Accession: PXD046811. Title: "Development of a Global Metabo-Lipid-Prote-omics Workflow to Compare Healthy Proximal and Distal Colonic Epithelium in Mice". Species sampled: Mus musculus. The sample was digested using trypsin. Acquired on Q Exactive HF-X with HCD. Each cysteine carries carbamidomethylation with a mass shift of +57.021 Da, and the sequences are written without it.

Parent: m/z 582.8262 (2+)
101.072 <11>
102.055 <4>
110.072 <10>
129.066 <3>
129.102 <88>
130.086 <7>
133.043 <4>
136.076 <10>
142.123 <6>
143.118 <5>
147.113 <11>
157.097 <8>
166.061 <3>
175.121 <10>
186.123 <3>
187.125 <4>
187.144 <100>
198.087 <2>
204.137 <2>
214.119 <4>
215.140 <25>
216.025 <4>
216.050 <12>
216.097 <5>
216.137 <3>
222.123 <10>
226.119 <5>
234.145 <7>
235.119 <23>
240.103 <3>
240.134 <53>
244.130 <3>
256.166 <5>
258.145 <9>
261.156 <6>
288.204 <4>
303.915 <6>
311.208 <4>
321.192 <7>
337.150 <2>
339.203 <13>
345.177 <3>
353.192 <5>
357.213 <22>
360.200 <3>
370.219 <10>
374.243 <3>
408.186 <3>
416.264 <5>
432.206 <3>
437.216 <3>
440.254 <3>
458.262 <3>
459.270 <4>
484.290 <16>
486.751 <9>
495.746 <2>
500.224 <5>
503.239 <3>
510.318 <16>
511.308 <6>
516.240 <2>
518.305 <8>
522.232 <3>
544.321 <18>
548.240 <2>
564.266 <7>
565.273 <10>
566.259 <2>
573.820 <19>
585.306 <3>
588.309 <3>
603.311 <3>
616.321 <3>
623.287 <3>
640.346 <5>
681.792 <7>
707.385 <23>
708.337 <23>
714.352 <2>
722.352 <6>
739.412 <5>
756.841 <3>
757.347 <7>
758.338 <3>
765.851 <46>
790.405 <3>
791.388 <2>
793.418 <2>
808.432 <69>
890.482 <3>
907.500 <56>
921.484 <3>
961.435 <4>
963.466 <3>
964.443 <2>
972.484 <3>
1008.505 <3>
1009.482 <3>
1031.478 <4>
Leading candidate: EKVTYQQLR, probability 0.90
PTMs: none | Protein match: Epiplakin (Eppk1, Q8R0W0) | Species: Mus musculus | Order not shown by the fragments: none
Fragment annotation:
175.121  y1
288.204  y2
416.264  y3
544.321  y4
707.385  y5
808.432  y6
907.500  y7
518.305  y8++
258.145  b2
357.213  b3
458.262  b4
890.482  y7-NH3
240.134  b2-H2O
339.203  b3-H2O
440.254  b4-H2O
603.311  b5-H2O
102.055  a1
573.820  precursor-H2O++
101.072  imm(Q)
136.076  imm(Y)